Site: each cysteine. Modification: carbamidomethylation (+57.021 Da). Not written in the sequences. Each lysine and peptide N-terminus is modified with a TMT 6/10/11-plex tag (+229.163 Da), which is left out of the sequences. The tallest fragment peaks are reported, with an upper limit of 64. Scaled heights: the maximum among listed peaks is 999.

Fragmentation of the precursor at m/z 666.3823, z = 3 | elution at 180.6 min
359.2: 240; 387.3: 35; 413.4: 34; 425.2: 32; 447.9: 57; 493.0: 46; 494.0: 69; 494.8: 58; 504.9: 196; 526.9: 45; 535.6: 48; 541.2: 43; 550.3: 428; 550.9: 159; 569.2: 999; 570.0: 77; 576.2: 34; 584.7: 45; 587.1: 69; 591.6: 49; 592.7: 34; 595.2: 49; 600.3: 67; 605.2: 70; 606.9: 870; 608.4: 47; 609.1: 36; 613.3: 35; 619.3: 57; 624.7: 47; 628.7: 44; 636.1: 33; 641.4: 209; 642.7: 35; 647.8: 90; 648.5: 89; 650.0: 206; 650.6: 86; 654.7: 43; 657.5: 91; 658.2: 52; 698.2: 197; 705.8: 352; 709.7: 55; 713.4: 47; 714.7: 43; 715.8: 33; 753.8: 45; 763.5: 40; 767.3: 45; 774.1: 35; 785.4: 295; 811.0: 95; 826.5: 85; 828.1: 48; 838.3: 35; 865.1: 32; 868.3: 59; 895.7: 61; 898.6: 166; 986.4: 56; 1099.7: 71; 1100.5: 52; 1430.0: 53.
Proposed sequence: ALDALLCILSEPLPSR (almost certain, 99%)
Mods: only the fixed ones | Molecular formula: C86[13C]4H154N21[15N]O26S | Precursor error: +1.0 ppm | Share of listed intensity explained: 62% | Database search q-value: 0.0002 | Precursor neutral mass: 1996.125 Da
Marked peaks: 569.2 = y5; 606.9 = b9²⁺; 550.3 = b8²⁺; 705.8 = b11-H2O²⁺; 785.4 = y7; 359.2 = y3; 641.4 = b10-H2O²⁺; 698.2 = y6; 898.6 = y8; 811.0 = b13-H2O²⁺; 650.6 = b10²⁺; 826.5 = b6; 1099.7 = b8; 600.3 = b4; 1100.5 = b8 13C; 713.4 = b5; 767.3 = y7-H2O; 763.5 = b12²⁺

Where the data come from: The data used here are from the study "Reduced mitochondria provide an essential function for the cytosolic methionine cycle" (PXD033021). The sample was obtained from Paratrimastix pyriformis. Sample details: material: cells; tmt channels: differential centrifugation subcellular fractions (LOPIT). The proteins had been digested by trypsin. Instrument: Orbitrap Fusion, CID. Fragment m/z values are accurate only to about 0.5.